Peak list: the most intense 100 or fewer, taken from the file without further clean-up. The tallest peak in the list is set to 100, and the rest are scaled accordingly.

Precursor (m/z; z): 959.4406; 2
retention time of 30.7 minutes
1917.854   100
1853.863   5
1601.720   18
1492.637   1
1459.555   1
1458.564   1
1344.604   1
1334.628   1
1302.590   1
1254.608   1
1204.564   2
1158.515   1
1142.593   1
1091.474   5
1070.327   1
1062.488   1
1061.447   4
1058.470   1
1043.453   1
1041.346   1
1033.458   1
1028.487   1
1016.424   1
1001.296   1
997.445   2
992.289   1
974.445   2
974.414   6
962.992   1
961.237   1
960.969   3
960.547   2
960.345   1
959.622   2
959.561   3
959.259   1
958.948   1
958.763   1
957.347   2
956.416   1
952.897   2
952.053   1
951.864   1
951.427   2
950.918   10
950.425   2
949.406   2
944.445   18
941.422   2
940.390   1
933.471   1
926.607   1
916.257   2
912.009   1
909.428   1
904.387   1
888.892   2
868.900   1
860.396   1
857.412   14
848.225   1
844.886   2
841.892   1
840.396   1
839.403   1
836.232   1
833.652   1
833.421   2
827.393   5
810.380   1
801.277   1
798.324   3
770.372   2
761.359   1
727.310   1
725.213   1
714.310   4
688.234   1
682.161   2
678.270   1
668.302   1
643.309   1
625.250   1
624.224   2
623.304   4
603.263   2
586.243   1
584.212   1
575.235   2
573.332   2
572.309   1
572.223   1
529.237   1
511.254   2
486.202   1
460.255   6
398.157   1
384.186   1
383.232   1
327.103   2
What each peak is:
- parent, 1917.854
- y9, 944.445
- y15, 1601.720
- y8, 857.412
- parent-NH3^2, 950.918
- b10, 974.414
- y4, 460.255
- y10, 1091.474
- b9, 827.393
- b8, 714.310
- b11, 1061.447
- parent-H2O^2, 950.425
- y11, 1204.564
- y16^2, 844.886
- parent-NH3^2+i, 951.427
- internal PDGQL, 511.254
- y8-NH3, 840.396
- b10-H2O, 956.416
- b9-NH3, 810.380
- a11, 1033.458
- b7, 586.243
- y8-H2O, 839.403
- b11-H2O, 1043.453
- b12, 1158.515
Leading candidate: AASSPDGQLM[+15.9949]SPGENGEVR
Certainty: very likely, 90%
Runners-up: -
PTMs: oxidation on M10
Formula: C76H124N24O32S
Monoisotopic mass: 1916.8534 Da
Error: +6.9 ppm
Explained intensity: 65%
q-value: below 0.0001
Protein match: Protein kinase C epsilon type (PRKCE, Q02156)
Position in protein: 378-396
Order taken from the database: A1-S3, P5-G7, G13-N15, G16-R19

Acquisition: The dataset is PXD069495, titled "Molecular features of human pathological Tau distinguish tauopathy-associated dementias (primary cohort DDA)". The sample comes from Homo sapiens. Sample details: material: cerebral cortex; clinical group: chronic traumatic encephalopathy; extract: sarkosyl-insoluble fraction. The protein sample was treated with trypsin for digestion. Tandem mass spectra were obtained on timsTOF Pro.